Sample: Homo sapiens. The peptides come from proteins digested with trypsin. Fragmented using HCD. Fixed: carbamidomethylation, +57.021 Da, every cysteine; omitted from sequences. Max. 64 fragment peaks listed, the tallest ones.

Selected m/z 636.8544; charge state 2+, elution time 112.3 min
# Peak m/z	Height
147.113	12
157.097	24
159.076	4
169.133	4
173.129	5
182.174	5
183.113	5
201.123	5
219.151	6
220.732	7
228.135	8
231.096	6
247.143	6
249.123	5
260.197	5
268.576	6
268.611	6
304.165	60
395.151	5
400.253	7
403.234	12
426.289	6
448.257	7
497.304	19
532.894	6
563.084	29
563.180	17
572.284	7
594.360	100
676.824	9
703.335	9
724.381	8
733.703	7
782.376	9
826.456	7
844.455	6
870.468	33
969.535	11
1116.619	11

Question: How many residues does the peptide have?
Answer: 11 residues.

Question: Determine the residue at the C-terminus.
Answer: It is lysine (K).

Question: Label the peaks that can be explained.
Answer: 147.113 y1 +K | 400.253 y4 +PGV | 497.304 y5 +P | 594.360 y6 +P | 870.468 y8 +FE | 969.535 y9 +V | 1116.619 y10 +F | 157.097 b1 +[Carbamyl]-I | 304.165 b2 +F | 403.234 b3 +V | 219.151 int FV-CO | 247.143 int FV | 448.257 int PPPGV

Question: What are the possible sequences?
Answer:
* [Carbamyl]-IFVFEPPPGVK [99%]

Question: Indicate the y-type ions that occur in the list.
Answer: y1, y4, y5, y6, y8, y9 and y10.

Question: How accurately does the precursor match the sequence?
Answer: Theoretical m/z = 636.8530, thus error = +2.2 ppm.

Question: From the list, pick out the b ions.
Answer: b1, b2 and b3.